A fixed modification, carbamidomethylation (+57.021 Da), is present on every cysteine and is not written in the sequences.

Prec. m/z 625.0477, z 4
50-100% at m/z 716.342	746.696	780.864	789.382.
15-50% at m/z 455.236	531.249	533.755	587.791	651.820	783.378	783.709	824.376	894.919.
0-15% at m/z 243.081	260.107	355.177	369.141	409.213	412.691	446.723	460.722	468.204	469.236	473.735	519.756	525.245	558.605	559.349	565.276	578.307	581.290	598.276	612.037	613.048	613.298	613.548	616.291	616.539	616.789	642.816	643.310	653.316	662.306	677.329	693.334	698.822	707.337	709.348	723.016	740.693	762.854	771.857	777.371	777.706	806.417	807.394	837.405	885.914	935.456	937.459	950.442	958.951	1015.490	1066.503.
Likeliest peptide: MQAHIQDLEEQLDEEEGARQK 99%
Formula: C102H165N31O40S
Theoretical neutral mass: 2496.1551 Da
Precursor error: +2.6 ppm
Protein match: Myosin-10 (Myh10, Q61879)
Neutral mass: 2496.162 Da
Residues the ladder does not order: E15-K21
Annotation: b2-17 at 243.08; b2 at 260.11; b6^2 at 355.18; y7^2 at 409.21; b7^2 at 412.69; b8-17^2 at 460.72; b4 at 468.20; b8^2 at 469.24; y8^2 at 473.74; b9-17^2 at 525.25; y9^2 at 531.25; b9^2 at 533.76; y14^3 at 558.61; b5 at 581.29; y10^2 at 587.79; b10^2 at 598.28; y11-18^2 at 642.82; y11-17^2 at 643.31; y11^2 at 651.82; b11^2 at 662.31; y17^3 at 677.33; y12-18^2 at 707.34; b6 at 709.35; y12^2 at 716.34; y18^3 at 723.02; y19^3 at 746.70; y13-18^2 at 771.86; y13^2 at 780.86; y20^3 at 789.38; b7 at 824.38; y14^2 at 837.41; y15-18^2 at 885.91; y15^2 at 894.92; b8 at 937.46; y16-17^2 at 950.44; y16^2 at 958.95; y17^2 at 1015.49; b9 at 1066.50

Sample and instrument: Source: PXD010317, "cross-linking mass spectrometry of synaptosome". Organism(s): Mus musculus. Experimental condition: run type: fraction series; strain: C57BL/6; material: cerebellum; extract: synaptosome fraction; treatment: DSSO cross-linking; fraction: SCX fraction 18. The protease used was trypsin. Instrument: LTQ Orbitrap Elite; fragmentation: CID.